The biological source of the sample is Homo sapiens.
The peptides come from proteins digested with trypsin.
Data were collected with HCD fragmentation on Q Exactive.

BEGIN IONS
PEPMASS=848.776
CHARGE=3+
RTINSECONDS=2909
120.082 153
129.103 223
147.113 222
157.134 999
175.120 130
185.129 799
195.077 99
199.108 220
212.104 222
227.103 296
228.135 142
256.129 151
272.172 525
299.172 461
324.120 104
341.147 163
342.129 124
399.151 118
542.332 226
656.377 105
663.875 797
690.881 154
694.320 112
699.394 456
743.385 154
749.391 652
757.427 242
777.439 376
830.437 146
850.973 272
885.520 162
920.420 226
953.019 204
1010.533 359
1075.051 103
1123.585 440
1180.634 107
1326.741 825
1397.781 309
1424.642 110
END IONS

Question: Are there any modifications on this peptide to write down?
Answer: Yes, deamidation on N6.

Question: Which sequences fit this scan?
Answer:
  AINPEN(deam)GFFGVAPGTSVKTNPNAIK: confident

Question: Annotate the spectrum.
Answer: 120.082 immonium F, 129.103 y1-H2O, 147.113 y1, 157.134 a2, 185.129 b2, 199.108 internal PE-CO, 212.104 internal NP, 227.103 internal PE, 228.135 internal IN, 256.129 internal PGT, 299.172 b3, 324.120 internal PEN(deam)-H2O, 341.147 internal NPE, 342.129 internal PEN(deam), 399.151 internal PEN(deam)G, 542.332 y5, 656.377 y6, 663.875 y13++, 690.881 y14-NH3++, 699.394 y14++, 749.391 y22+++, 757.427 y7, 777.439 y16++, 850.973 y17++, 885.520 y8, 953.019 y19++, 1010.533 y20++, 1075.051 y21++, 1123.585 y22++, 1326.741 y13, 1397.781 y14